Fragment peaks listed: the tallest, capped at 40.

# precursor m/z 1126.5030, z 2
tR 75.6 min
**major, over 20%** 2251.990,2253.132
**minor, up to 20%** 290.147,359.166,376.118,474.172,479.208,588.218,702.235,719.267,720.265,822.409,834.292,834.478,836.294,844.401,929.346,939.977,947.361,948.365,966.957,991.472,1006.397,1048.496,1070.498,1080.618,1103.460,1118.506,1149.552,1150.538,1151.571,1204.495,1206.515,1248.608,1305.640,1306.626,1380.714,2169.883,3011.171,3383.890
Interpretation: SGDDVNMDIGVTGFGPESAIDR, very likely
Modifications: none | Formula: C93H146N26O37S | Calculated monoisotopic mass: 2251.0063 Da | Intensity explained: 58% | Cleavages seen: 11 of 21 | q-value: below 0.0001 | Protein match: Low-density lipoprotein receptor-related protein 2 (LRP2, F1N6H1) | Residues: 4476-4497 | Species: Bos taurus | Measured neutral mass: 2250.991 Da
Identified fragments: 290.147 is y2, 359.166 is GFGP internal, 474.172 is b5, 588.218 is b6, 702.235 is b7-NH3, 719.267 is b7, 834.292 is b8, 844.401 is y8, 929.346 is b9-H2O, 947.361 is b9, 948.365 is b9 isotope, 991.472 is y9, 1048.496 is y10, 1103.460 is b11, 1149.552 is y11, 1204.495 is b12, 1248.608 is y12, 1305.640 is y13, 2251.990 is p

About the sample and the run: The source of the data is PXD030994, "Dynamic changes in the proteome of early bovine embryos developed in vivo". The biological source of the sample is Bos taurus. The study follows proteome changes across preimplantation development of bovine embryos produced in vivo in superovulated, inseminated donor cows. Pools of embryos at successive stages (8-12 cell, morula, compact morula, blastocyst in these runs) were compared by label-free spectral counting, with pairwise comparisons between consecutive stages. The sample: strain: Holstein (donor dams); material: pooled embryos; setting: developed in vivo; time: blastocyst. Proteolytic enzyme: trypsin. Data acquired on timsTOF Pro.